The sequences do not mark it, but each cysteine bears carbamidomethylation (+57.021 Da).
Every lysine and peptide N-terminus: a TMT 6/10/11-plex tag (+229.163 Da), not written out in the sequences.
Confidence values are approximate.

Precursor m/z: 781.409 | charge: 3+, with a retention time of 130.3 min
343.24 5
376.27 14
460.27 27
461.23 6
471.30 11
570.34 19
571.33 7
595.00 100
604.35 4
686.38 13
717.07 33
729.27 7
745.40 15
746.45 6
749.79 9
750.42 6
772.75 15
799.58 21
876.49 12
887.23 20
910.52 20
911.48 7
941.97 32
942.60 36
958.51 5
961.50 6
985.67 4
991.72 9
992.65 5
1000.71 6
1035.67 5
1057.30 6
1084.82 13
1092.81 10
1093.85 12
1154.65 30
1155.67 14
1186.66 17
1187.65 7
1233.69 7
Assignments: {"460.27": "y4", "745.40": "y7", "961.50": "y9", "595.00": "y11^2", "717.07": "y13^2", "887.23": "y16^2", "1000.71": "y18^2", "343.24": "b1", "471.30": "b2", "570.34": "b3", "910.52": "b6", "1154.65": "b8", "799.58": "b12^2", "941.97": "b15^2", "985.67": "b16^2", "1084.82": "b18^2", "604.35": "b9-18^2", "461.23": "y4 13C", "571.33": "b3 13C", "746.45": "y7 13C", "911.48": "b6 13C", "1155.67": "b8 13C"}
Sequence: IQVPQDEDARTDAVDSVVR
Confidence: very high, 99%
Alternative assignments: -
Modifications: only the fixed ones; Formula: C95[13C]4H165N28[15N]O36; Matched intensity: 68%; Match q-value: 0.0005; Protein match: Staphylococcal nuclease domain-containing protein 1 (Snd1, Q66X93); Residues: 800-818; Taxon: Rattus norvegicus; Specificity: one end was not made by the enzyme; Order not fixed by the main ion series: P4-D6, E7-D8, A9-R10, T11-D12, A13-D15

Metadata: The origin of the sample is Rattus norvegicus. Recorded for this sample: strain: Han Wistar (RjHan:WI); time: 12 weeks on diet; diet: CDAA and CSAA animals mixed in one TMT plex. Enzyme: trypsin. Peptides were fragmented with CID and the spectra were recorded on Orbitrap Fusion Lumos. MS2 resolution: low (0.5 m/z tolerance).